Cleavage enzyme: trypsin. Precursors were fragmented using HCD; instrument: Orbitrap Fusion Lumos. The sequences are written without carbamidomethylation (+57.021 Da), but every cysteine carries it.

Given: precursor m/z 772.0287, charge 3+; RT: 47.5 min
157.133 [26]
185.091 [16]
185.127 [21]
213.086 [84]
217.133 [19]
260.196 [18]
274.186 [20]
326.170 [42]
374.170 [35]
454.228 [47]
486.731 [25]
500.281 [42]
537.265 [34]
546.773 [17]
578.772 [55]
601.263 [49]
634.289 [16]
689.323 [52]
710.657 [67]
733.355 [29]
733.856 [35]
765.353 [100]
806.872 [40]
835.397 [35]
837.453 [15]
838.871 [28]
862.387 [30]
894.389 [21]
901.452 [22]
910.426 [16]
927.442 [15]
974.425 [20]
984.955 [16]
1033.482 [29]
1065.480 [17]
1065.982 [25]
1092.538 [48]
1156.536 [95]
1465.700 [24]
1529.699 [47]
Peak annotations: 260.196 (y2 +LK); 835.397 (y7); 486.731 (y8^2+ +H); 1156.536 (y10 +PS); 578.772 (y10^2+); 1529.699 (y13 +PFE); 765.353 (y13^2+); 838.871 (y14^2+ +M[Oxidation]); 1065.480 (y18^2+); 710.657 (y18^3+); 185.127 (b2 +IA); 689.323 (y6-17); 1092.538 (y10-64); 546.773 (y10-64^2+); 634.289 (y11-18^2+); 1465.700 (y13-64); 733.355 (y13-64^2+); 806.872 (y14-64^2+); 894.389 (y15-17^2+); 1033.482 (y18-64^2+); 157.133 (a2); 326.170 (internal-PDL); 374.170 (internal-PFE); 454.228 (internal-PDLQ); 601.263 (internal-PDLQM[Oxidation]); 733.856 (y13-64^2+ M+1); 1065.982 (y18^2+ M+1)
First choice: IAPDLQM[Oxidation]PFEPSHENM[Oxidation]ANLK
Conf.: fairly confident, 90%
PTMs: oxidation on M7 and oxidation on M16
Theoretical neutral mass: 2313.0770 Da
Error: -5.5 ppm
Cleavages seen: 7 of 19
Stretches of unproven order: I1-A2, P3-Q6, P8-E10, P11-S12, E14-N18, L19-K20